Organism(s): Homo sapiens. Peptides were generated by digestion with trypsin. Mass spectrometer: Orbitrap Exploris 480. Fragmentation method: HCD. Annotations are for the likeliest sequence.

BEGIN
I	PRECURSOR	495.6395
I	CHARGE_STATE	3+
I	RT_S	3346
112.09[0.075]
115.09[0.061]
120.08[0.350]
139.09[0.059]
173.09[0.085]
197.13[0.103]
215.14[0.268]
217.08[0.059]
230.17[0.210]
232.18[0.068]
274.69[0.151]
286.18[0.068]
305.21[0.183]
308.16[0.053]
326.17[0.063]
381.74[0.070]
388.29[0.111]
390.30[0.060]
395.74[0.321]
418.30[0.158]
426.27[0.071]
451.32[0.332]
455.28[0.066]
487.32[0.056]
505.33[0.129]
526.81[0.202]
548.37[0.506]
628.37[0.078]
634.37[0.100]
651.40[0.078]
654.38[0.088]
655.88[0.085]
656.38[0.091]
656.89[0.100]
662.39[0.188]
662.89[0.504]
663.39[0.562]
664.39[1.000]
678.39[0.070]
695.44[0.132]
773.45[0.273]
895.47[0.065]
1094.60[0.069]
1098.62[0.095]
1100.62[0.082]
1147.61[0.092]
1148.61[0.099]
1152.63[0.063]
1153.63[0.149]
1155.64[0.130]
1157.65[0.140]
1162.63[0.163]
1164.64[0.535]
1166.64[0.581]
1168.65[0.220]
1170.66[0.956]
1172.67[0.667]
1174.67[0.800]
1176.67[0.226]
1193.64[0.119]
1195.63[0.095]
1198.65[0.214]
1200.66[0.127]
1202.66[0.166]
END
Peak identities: 451.32 y1 +K[+304.2071] | 548.37 y2 +P | 274.69 y2^2 | 695.44 y3 +F | 426.27 y4^2 +R | 418.30 b1 +[+304.2071]-L | 505.33 b2 +S | 634.37 b3 +Q[+0.9840] | 395.74 b4^2 +R | 487.32 b2-H2O | 773.45 b4-NH3 | 390.30 a1 | 112.09 R-NH3 immonium | 120.08 F immonium | 305.21 tag ion
Best candidate: [+304.2071]-LSQ[+0.9840]RFPK[+304.2071], 0.99
Calculated mass: 1483.9008 Da; Error: -2.8 ppm; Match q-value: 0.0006; Protein: Albumin (ALB, P02768); Protein's organism: Homo sapiens; Precursor neutral mass: 1483.897 Da